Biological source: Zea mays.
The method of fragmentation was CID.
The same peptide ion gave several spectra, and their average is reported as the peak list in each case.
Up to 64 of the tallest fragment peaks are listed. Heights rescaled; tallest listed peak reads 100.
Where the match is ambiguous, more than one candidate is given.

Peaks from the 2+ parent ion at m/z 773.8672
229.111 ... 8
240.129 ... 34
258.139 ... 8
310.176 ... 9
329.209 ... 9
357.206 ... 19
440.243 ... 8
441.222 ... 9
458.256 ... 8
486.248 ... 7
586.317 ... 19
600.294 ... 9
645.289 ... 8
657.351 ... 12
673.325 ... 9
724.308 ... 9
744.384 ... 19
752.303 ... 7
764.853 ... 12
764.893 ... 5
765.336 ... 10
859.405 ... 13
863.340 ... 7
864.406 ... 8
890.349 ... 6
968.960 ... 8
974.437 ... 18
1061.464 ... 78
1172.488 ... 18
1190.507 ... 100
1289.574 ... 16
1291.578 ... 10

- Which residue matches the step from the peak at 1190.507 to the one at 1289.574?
  The spacing of 99.067 matches valine (V), whose residue mass is 99.068.

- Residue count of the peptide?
  14 residues.

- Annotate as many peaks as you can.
  310.176 → y2
586.317 → y4
657.351 → y5
744.384 → y6
859.405 → y7
974.437 → y8
1061.464 → y9
1190.507 → y10
1289.574 → y11
645.289 → y11++
258.139 → b3
357.206 → b4
486.248 → b5
890.349 → b9
1172.488 → y10-H2O
240.129 → b3-H2O
329.209 → a4
458.256 → a5
764.853 → precursor-H2O++
765.336 → precursor-NH3++
229.111 → internal-VE

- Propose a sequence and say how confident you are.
  GSLVESDDSAYLYK
P(correct): 0.99

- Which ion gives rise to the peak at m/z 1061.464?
  The peak at m/z 1061.464 is y9: the last 9 residues (SDDSAYLYK), charge 1+.

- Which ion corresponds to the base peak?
  The ion y10 gives the peak at m/z 1190.507; it corresponds to the last 10 residues (ESDDSAYLYK), charge 1+.